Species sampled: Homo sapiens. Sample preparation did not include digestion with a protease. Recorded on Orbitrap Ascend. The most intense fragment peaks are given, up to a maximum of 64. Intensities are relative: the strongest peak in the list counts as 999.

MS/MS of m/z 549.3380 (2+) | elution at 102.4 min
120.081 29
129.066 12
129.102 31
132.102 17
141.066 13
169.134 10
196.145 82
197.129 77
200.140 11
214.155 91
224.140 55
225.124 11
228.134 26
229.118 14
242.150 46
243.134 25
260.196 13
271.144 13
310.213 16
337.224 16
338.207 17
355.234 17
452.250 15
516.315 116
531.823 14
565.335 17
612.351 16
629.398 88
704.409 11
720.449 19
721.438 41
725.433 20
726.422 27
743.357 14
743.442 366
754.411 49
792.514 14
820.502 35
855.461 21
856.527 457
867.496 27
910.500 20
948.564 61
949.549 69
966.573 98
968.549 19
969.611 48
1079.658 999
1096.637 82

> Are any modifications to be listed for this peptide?
Modifications to report: none.

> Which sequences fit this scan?
QLINIRVEL
Confidence: high

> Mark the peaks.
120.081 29 ?
129.066 12 ?
129.102 31 ?
132.102 17 y1
141.066 13 ?
169.134 10 ?
196.145 82 ?
197.129 77 ?
200.140 11 int(IN-28)
214.155 91 a2
224.140 55 b2-18
225.124 11 b2-17
228.134 26 int(IN)
229.118 14 int(VE)
242.150 46 b2
243.134 25 y2-18
260.196 13 ?
271.144 13 ?
310.213 16 ?
337.224 16 b3-18
338.207 17 b3-17
355.234 17 b3
452.250 15 b4-17
516.315 116 y4
531.823 14 ?
565.335 17 b5-17
612.351 16 ?
629.398 88 y5
704.409 11 ?
720.449 19 b6-18
721.438 41 b6-17
725.433 20 y6-18
726.422 27 y6-17
743.357 14 ?
743.442 366 y6
754.411 49 ?
792.514 14 ?
820.502 35 b7-17
855.461 21 ?
856.527 457 y7
867.496 27 ?
910.500 20 ?
948.564 61 b8-18
949.549 69 b8-17
966.573 98 b8
968.549 19 ?
969.611 48 y8
1079.658 999 ?
1096.637 82 ?